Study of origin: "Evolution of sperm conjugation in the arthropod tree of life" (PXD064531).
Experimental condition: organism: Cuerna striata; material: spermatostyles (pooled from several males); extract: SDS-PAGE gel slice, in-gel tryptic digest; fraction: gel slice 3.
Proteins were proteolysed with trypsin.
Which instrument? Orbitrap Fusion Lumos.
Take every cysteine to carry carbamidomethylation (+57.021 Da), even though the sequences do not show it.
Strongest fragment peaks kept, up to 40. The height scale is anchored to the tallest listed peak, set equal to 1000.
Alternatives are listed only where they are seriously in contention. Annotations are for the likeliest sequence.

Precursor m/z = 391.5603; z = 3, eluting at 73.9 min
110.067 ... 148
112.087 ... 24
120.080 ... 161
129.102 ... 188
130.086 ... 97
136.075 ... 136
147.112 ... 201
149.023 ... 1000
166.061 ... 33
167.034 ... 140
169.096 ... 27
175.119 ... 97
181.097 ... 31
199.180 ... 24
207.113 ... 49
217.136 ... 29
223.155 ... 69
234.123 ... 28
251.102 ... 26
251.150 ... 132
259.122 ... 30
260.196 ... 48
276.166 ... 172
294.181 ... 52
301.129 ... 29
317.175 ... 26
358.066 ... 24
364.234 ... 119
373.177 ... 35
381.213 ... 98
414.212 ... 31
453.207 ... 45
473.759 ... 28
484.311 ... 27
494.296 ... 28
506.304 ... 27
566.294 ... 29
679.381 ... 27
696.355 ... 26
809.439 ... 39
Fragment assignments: 120.080 is immonium F, 129.102 is y1-H2O, 130.086 is y1-NH3, 147.112 is y1, 199.180 is a2, 294.181 is y2, 364.234 is b3, 381.213 is y3, 453.207 is internal-HISD, 494.296 is y4, 679.381 is b6, 696.355 is y6, 809.439 is y7
First choice: LLHISDISFK (prob. 0.98)
Modifications: none; Formula: C55H89N13O15; Monoisotopic mass: 1171.6601 Da; Observed mass: 1171.659 Da; Order not fixed by the main ion series: L1-H3, S5-D6